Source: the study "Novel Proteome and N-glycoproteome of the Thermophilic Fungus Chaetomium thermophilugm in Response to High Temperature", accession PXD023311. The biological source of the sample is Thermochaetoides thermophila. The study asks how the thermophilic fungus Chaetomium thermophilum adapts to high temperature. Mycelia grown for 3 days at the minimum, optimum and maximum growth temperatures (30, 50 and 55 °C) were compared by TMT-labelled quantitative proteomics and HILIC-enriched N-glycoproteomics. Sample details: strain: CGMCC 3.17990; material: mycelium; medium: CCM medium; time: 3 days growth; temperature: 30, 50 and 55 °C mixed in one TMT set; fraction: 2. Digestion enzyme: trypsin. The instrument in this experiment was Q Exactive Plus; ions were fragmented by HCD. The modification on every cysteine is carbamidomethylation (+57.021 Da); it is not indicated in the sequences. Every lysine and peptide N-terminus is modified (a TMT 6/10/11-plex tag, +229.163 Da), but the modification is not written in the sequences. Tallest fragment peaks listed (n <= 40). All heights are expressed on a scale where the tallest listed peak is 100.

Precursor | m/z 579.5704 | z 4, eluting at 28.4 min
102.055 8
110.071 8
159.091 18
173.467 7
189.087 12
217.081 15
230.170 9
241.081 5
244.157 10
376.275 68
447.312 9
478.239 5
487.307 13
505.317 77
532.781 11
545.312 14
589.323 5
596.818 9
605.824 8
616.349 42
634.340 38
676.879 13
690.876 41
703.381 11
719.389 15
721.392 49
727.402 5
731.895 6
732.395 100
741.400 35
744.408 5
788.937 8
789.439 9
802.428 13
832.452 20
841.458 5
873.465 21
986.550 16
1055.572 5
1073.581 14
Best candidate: SVEAWAISHGLTISEEK, near certain, 99%
Mods: only the fixed ones; Cleavages seen: 14 of 16; From protein: Cholesterol oxidase (CTHT_0027980, G0S7F7); Protein positions: 675-691; Organism: Chaetomium thermophilum
Annotated peaks: 102.055 [immonium E], 110.071 [immonium H], 159.091 [immonium W], 189.087 [int. SE-CO], 217.081 [int. SE], 230.170 [cleaved tag], 244.157 [y2-H2O²⁺], 376.275 [y1], 487.307 [y2-H2O], 505.317 [y2], 545.312 [b3], 596.818 [b9-H2O²⁺], 605.824 [b9²⁺], 616.349 [b4], 634.340 [b10²⁺], 690.876 [b11²⁺], 703.381 [y4-H2O], 721.392 [y4], 732.395 [b12-H2O²⁺], 741.400 [b12²⁺], 788.937 [b13-H2O²⁺], 789.439 [b13-H2O²⁺+i], 802.428 [b5], 832.452 [b14-H2O²⁺], 841.458 [b14²⁺], 873.465 [b6], 986.550 [b7], 1055.572 [b8-H2O], 1073.581 [b8]